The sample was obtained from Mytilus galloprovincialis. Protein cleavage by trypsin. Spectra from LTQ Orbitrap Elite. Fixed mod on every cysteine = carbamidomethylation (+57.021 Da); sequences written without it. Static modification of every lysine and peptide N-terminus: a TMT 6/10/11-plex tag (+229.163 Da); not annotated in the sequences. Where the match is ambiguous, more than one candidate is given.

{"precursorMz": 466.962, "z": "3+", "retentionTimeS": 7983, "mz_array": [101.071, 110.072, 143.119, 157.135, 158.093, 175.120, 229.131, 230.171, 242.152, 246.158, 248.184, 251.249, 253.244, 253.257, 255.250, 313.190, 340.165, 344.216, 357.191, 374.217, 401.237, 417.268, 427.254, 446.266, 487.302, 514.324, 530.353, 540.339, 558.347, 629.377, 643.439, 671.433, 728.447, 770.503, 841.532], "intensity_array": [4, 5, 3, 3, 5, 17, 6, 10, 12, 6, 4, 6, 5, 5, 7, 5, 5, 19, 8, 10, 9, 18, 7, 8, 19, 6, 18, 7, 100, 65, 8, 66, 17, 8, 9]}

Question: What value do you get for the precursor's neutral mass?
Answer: 1397.864 Da, from (m/z − 1.00728) × 3.

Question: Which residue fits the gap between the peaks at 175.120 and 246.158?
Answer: Here the gap is 71.038, a match for alanine (A) with its residue mass of 71.037.

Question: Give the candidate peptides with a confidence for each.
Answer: NTLLVAALQAR
Posterior probability: 99%

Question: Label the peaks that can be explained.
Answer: 175.120 is y1 | 246.158 is y2 | 374.217 is y3 | 487.302 is y4 | 629.377 is y6 | 728.447 is y7 | 344.216 is b1 | 558.347 is b3 | 671.433 is b4 | 770.503 is b5 | 158.093 is y1-NH3 | 229.131 is y2-NH3 | 357.191 is y3-NH3 | 427.254 is b2-H2O | 540.339 is b3-H2O | 417.268 is a2 | 530.353 is a3 | 643.439 is a4 | 242.152 is int. LQ | 313.190 is int. ALQ | 101.071 is imm Q | 230.171 is whole tag

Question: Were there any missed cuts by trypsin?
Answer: None were missed.